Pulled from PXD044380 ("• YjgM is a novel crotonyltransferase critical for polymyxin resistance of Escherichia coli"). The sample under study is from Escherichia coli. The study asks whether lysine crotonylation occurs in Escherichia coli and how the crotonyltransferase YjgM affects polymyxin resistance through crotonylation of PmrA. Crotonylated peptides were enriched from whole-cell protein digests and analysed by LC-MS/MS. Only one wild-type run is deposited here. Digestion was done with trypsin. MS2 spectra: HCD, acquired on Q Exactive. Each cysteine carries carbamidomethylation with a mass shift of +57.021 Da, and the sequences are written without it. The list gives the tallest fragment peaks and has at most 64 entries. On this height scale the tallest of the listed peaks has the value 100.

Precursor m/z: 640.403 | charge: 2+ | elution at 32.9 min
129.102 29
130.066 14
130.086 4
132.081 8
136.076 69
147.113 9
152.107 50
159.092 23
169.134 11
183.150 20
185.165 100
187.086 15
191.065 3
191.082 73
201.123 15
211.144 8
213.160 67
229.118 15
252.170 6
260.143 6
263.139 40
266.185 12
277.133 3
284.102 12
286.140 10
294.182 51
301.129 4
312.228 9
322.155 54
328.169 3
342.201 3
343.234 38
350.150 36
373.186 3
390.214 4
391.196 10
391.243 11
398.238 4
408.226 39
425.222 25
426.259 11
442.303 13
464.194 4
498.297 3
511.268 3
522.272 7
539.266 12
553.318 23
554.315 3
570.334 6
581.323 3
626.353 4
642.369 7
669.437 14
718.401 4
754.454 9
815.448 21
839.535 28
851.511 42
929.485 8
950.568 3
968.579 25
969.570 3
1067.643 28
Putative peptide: VIVEGINLVK[+68.0262]K
Posterior probability: 99%
Modified residues: crotonylation on K10; Theoretical neutral mass: 1278.7911 Da; Cleavages seen: 8 of 10; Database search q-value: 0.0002; Source protein: Large ribosomal subunit protein uL24 (rplX, P60625); Residues: 34-44; Species: Escherichia coli; Neutral mass: 1278.791 Da
Peak labels: {"129.102": "y1-H2O", "130.086": "y1-NH3", "147.113": "y1", "185.165": "a2", "213.160": "b2", "286.140": "internal VEG", "312.228": "b3", "342.201": "internal IVE", "343.234": "y2", "398.238": "internal GINL", "442.303": "y3", "498.297": "b5", "669.437": "y5", "839.535": "y7", "950.568": "y8-H2O", "968.579": "y8", "1067.643": "y9"}